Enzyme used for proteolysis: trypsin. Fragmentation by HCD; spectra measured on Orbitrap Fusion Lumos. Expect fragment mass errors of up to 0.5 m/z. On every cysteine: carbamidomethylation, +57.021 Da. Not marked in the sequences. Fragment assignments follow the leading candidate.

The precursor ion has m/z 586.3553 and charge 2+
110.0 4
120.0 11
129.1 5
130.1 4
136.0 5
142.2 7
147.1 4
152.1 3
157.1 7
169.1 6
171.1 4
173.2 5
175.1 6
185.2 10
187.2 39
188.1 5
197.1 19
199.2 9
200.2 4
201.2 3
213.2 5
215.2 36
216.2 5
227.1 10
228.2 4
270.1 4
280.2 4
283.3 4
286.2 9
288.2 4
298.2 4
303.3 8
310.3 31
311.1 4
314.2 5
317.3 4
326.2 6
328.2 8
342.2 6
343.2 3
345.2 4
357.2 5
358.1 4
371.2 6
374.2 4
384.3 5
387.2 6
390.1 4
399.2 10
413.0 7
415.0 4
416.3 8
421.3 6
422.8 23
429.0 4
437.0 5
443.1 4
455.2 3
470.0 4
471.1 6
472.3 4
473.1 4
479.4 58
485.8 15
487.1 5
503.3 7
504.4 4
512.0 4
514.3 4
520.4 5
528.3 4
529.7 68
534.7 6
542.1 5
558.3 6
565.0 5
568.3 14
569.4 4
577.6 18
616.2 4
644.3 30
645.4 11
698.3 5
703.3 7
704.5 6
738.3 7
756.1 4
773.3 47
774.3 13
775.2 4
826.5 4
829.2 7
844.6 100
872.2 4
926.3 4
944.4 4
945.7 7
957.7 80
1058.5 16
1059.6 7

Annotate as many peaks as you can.
y1-H2O 129.1 | y1 147.1 | a2 187.2 | b2-H2O 197.1 | b2 215.2 | y2-NH3 286.2 | y2 303.3 | b3-H2O 310.3 | b3 328.2 | b4 399.2 | y3 416.3 | y7²⁺ 422.8 | y8²⁺ 479.4 | b5 528.3 | y9²⁺ or y4 529.7 | precursor-H2O²⁺ 577.6 | y5 644.3 | y5 13C 645.4 | y6 773.3 | y6 13C 774.3 | y7-H2O 826.5 | y7 844.6 | y8 957.7 | y9 1058.5 | y9 13C 1059.6

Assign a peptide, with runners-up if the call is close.
LTLAEDILRK
ID confidence: 99%
Could also be: -

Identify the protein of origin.
Ras-related protein Rab-10 (RAB10, P61026, Homo sapiens), residues 164 to 173.

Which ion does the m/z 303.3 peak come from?
m/z 303.3 is assigned as y2, that is, the last 2 residues (RK), charge 1+.

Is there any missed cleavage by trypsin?
1, on the C-terminal side of R9.